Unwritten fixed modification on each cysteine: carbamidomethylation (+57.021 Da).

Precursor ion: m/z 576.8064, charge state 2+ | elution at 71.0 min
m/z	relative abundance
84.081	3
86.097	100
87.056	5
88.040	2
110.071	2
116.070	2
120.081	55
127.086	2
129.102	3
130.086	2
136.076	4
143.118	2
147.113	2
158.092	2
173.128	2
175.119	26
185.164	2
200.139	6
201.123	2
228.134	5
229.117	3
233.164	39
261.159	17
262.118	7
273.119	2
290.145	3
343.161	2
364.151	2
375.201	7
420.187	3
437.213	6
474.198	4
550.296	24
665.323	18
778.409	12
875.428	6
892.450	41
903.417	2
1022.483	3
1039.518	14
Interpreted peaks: y1 (175.119), y2 (290.145), y3 (437.213), y4 (550.296), y5 (665.323), y6 (778.409), y7 (892.450), y8 (1039.518), b2 (261.159), b3 (375.201), y1-NH3 (158.092), y2-NH3 (273.119), y3-NH3 (420.187), y7-NH3 (875.428), y8-NH3 (1022.483), a2 (233.164), int. NL-CO (200.139), int. LD-CO (201.123), int. NL (228.134), int. LD (229.117), int. FN (262.118), int. NLD (343.161), L/I immonium (86.097), N immonium (87.056), D immonium (88.040), F immonium (120.081)
Plausible peptides:
1. IFNLDLFDR: 99%
PTMs: none; Molecular formula: C54H81N13O15; Monoisotopic mass: 1151.5975 Da; Precursor mass error: +0.6 ppm; Share of listed intensity explained: 92%; Backbone bonds with an ion: 8 of 8; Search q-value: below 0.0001; From protein: Uncharacterized protein (PHATR_46917, B5Y470); Position in protein: 38-46; Species: Phaeodactylum tricornutum; Residues the ladder does not order: none

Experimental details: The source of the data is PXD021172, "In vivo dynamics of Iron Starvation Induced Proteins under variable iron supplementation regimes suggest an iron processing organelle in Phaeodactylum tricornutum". Source species: Phaeodactylum tricornutum. Conditions of this sample: material: cells. Protease: trypsin. Acquired on Q Exactive Plus.